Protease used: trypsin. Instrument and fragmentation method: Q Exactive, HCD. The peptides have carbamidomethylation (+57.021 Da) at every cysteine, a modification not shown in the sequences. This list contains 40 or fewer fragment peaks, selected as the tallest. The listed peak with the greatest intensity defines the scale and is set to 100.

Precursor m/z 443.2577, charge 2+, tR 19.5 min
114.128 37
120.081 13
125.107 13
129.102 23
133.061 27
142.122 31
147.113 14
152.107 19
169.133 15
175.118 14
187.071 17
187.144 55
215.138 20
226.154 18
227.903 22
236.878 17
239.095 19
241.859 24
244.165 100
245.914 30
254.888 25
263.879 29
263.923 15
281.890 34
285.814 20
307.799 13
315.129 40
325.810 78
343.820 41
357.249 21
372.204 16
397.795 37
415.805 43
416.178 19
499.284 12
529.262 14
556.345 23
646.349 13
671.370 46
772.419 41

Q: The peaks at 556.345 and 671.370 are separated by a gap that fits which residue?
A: Difference 115.025, in line with aspartate (D) (residue mass 115.027).

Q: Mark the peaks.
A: 129.10 (y(1)-H2O) | 147.11 (y(1)) | 187.14 (a(2)) | 215.14 (b(2)) | 226.15 (y(2)-H2O) | 244.17 (y(2)) | 315.13 (int. DAQ) | 357.25 (y(3)) | 416.18 (int. TDAQ) | 529.26 (b(5)) | 556.35 (y(5)) | 671.37 (y(6)) | 772.42 (y(7))

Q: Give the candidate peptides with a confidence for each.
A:
1. LTDAQLPK (99%)